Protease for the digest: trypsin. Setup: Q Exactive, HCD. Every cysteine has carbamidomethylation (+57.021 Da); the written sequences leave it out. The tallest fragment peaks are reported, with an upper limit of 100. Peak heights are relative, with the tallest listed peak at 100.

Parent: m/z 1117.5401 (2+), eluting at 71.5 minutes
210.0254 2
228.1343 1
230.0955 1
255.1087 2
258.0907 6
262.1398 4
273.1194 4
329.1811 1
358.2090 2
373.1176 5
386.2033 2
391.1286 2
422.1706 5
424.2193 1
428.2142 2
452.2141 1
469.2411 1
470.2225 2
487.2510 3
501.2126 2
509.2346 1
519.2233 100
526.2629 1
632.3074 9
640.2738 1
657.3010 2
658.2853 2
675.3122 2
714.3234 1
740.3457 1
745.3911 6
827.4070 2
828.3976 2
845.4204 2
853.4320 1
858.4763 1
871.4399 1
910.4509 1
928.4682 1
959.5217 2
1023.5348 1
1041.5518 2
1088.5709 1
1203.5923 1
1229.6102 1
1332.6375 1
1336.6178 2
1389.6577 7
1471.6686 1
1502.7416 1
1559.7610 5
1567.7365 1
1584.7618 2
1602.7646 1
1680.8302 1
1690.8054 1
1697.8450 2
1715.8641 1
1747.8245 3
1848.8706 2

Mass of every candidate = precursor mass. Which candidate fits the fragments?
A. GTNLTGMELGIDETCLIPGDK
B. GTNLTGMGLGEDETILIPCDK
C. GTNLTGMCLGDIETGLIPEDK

B - GTNLTGMGLGEDETILIPCDK. The number of matched b and y ions is 9 for A, 23 for B and 10 for C.

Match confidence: very high, 99%
Labelled peaks: 228.13 = internal-NL; 230.10 = internal-PC-CO; 255.11 = b3-H2O; 258.09 = internal-PC; 262.14 = y2; 273.12 = b3; 329.18 = internal-TNL; 358.21 = a4; 373.12 = internal-PCD; 386.20 = b4; 422.17 = y3; 469.24 = b5-H2O; 470.22 = b5-NH3; 487.25 = b5; 501.21 = y4-H2O; 519.22 = y4; 526.26 = b6-H2O; 632.31 = y5; 657.30 = b7-H2O; 658.29 = b7-NH3; 675.31 = b7; 714.32 = b8-H2O; 745.39 = y6; 827.41 = b9-H2O; 828.40 = b9-NH3; 845.42 = b9; 858.48 = y7; 959.52 = y8; 1088.57 = y9; 1203.59 = y10; 1332.64 = y11; 1389.66 = y12; 1471.67 = b15-H2O; 1502.74 = y13; 1559.76 = y14; 1584.76 = b16-H2O; 1602.76 = b16; 1690.81 = y15; 1697.85 = b17-H2O; 1715.86 = b17; 1747.82 = y16; 1848.87 = y17